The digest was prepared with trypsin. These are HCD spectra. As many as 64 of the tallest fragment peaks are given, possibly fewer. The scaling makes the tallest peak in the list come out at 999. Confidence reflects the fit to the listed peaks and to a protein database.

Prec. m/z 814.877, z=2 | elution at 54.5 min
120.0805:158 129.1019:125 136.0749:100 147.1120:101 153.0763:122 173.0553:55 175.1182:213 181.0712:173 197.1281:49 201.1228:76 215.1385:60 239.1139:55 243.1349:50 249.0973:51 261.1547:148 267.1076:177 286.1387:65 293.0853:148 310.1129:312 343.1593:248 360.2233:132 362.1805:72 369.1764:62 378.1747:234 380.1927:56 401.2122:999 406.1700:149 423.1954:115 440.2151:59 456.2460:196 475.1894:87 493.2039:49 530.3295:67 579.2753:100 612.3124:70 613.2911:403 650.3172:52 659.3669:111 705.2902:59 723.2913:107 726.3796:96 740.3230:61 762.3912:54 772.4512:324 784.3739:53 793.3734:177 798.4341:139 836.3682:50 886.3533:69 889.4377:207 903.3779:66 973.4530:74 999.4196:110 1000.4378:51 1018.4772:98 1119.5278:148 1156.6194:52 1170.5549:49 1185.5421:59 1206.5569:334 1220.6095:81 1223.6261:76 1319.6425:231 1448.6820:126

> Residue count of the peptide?
Length: 13 residues.

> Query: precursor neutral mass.
1627.739 Da, the result of (m/z minus 1.00728) times 2.

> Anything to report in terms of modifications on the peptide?
Yes. To be listed: carbamylation on the N-terminus.

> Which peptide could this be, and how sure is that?
* (carb)-HELSTEYIPDPER, 99%

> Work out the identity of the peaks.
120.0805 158 unassigned
129.1019 125 unassigned
136.0749 100 imm Y
147.1120 101 unassigned
153.0763 122 a1
173.0553 55 unassigned
175.1182 213 y1
181.0712 173 b1
197.1281 49 unassigned
201.1228 76 internal LS
215.1385 60 internal EL-CO
239.1139 55 unassigned
243.1349 50 internal EL
249.0973 51 unassigned
261.1547 148 unassigned
267.1076 177 unassigned
286.1387 65 unassigned
293.0853 148 unassigned
310.1129 312 b2
343.1593 248 unassigned
360.2233 132 unassigned
362.1805 72 unassigned
369.1764 62 unassigned
378.1747 234 unassigned
380.1927 56 unassigned
401.2122 999 y3
406.1700 149 unassigned
423.1954 115 b3
440.2151 59 unassigned
456.2460 196 unassigned
475.1894 87 unassigned
493.2039 49 unassigned
530.3295 67 unassigned
579.2753 100 unassigned
612.3124 70 unassigned
613.2911 403 y5
650.3172 52 unassigned
659.3669 111 unassigned
705.2902 59 unassigned
723.2913 107 unassigned
726.3796 96 y6
740.3230 61 b6
762.3912 54 unassigned
772.4512 324 unassigned
784.3739 53 unassigned
793.3734 177 unassigned
798.4341 139 unassigned
836.3682 50 unassigned
886.3533 69 unassigned
889.4377 207 y7
903.3779 66 b7
973.4530 74 unassigned
999.4196 110 unassigned
1000.4378 51 unassigned
1018.4772 98 y8
1119.5278 148 y9
1156.6194 52 unassigned
1170.5549 49 unassigned
1185.5421 59 unassigned
1206.5569 334 y10
1220.6095 81 unassigned
1223.6261 76 unassigned
1319.6425 231 y11
1448.6820 126 y12

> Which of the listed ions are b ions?
b1, b2, b3, b6 and b7.

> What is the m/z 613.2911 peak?
The peak at m/z 613.2911 is the ion y5, which here means the last 5 residues (PDPER), charge 1+.